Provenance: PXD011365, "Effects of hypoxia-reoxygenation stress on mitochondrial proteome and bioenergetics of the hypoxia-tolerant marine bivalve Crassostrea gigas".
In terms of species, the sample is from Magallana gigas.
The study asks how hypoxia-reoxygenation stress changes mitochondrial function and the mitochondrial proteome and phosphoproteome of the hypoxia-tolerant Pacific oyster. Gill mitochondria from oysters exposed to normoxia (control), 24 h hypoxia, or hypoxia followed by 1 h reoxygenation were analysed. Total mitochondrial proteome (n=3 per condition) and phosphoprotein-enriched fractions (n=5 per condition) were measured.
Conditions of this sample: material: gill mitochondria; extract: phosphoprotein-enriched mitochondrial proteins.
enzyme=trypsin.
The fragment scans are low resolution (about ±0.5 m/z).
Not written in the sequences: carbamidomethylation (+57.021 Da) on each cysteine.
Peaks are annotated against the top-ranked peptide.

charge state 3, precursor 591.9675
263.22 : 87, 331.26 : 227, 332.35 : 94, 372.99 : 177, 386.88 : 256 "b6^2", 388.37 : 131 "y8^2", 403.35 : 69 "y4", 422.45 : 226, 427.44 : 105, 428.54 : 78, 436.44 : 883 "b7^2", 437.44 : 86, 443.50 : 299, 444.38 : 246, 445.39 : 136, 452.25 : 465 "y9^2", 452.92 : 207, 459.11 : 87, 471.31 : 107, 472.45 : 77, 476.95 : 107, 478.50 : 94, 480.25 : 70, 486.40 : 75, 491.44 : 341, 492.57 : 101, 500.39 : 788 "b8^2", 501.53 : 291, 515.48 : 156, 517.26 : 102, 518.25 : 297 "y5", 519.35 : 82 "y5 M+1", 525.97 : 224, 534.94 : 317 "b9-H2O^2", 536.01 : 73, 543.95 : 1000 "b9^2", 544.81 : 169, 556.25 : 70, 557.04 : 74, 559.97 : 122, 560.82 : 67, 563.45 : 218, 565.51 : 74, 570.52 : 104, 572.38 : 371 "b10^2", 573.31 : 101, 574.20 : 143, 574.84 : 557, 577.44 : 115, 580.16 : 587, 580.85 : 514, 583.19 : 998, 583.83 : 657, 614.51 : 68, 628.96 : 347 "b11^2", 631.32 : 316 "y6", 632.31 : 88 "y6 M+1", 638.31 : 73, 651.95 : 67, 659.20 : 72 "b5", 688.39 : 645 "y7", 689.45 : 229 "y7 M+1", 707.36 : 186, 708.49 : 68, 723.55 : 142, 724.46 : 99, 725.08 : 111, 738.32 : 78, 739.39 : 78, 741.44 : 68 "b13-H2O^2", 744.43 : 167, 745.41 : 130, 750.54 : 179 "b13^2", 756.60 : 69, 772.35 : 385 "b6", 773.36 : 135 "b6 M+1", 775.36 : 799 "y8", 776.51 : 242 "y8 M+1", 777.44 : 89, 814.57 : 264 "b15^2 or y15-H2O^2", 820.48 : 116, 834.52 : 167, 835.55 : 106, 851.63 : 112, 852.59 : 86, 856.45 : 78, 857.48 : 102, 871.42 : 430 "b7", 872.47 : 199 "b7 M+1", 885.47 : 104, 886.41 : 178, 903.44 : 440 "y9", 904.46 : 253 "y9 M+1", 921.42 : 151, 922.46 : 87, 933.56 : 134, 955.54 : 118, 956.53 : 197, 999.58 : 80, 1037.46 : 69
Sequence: QRVCDLVQSGIDQGAK
Posterior probability: 0.99
Mods: only the fixed ones | Theoretical neutral mass: 1772.8839 Da | Mass error: -1.8 ppm | Intensity explained: 45% | Backbone bonds with an ion: 9 of 15 | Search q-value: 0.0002 | Residues whose order the peaks leave open: Q1-D5, G14-K16